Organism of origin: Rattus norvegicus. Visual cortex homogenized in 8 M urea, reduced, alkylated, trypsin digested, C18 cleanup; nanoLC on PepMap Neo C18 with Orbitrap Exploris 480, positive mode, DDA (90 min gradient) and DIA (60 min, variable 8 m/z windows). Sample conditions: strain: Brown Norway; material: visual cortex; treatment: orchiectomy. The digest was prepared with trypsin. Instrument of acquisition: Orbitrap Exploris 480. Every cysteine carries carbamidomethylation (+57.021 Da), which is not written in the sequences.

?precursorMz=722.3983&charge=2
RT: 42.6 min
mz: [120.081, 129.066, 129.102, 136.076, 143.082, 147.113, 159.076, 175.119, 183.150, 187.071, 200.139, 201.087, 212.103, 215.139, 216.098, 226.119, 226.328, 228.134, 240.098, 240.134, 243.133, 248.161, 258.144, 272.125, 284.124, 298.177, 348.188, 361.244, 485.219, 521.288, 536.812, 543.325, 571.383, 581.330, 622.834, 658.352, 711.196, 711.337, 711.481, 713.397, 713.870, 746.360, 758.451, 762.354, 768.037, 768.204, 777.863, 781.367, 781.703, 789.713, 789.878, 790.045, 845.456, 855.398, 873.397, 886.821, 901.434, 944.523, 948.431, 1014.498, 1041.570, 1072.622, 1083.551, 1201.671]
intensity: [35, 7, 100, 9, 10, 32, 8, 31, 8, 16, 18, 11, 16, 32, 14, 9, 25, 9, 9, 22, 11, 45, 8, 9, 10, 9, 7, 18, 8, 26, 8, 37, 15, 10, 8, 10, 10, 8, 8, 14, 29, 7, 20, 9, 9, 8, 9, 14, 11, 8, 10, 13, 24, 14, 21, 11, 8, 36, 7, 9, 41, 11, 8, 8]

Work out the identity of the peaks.
| m/z | ion |
|---|---|
| 147.113 | y1 |
| 248.161 | y2 |
| 361.244 | y3 |
| 571.383 | y5 |
| 845.456 | y7 |
| 944.523 | y8 |
| 1072.622 | y9 |
| 536.812 | y9 2+ |
| 1201.671 | y10 |
| 243.133 | b2 |
| 1083.551 | b9 |
| 129.102 | y1-H2O |
| 581.330 | b5-H2O |
| 855.398 | b7-H2O |
| 215.139 | a2 |
| 713.397 | parent-H2O 2+ |
| 485.219 | internal-CNPI |

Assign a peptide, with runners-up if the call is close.
ELEKVCNPIITK, 99%